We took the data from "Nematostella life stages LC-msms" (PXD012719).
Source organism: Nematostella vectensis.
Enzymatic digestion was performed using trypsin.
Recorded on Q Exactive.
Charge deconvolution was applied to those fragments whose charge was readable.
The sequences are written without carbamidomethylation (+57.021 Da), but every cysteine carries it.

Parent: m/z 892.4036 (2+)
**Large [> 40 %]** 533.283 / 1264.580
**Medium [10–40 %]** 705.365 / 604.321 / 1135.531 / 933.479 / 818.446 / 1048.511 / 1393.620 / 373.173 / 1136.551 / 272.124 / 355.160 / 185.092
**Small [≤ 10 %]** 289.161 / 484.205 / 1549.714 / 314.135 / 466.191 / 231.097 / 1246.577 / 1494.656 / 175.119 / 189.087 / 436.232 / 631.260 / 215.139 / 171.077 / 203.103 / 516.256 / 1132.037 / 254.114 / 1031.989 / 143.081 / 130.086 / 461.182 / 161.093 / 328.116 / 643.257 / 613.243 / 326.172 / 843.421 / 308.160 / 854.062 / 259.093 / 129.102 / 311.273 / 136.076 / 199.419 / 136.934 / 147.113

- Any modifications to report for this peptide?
  No modification to report.

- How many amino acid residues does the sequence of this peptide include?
  The peptide has 17 residues.

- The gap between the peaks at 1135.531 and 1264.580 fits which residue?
  The difference is 129.049, which corresponds to glutamate (E), residue mass 129.043.

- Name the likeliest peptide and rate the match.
  STTTEESDDLTAPFGGR - very high

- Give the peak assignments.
  a2+	161.093
b2-H2O+	171.077
y1+	175.119
int. TT-H2O	185.092
b2+	189.087
int. TT	203.103
int. LT	215.139
int. TE	231.097
int. EE	259.093
b3-H2O+	272.124
y3+	289.161
b4-H2O+	373.173
y4+	436.232
y5-NH3+	516.256
y5+	533.283
y6+	604.321
b6-H2O+	631.260
y7+	705.365
y8+	818.446
y9+	933.479
y10+	1048.511
y11+	1135.531
y12-H2O+	1246.577
y12+	1264.580
y13+	1393.620
y14+	1494.656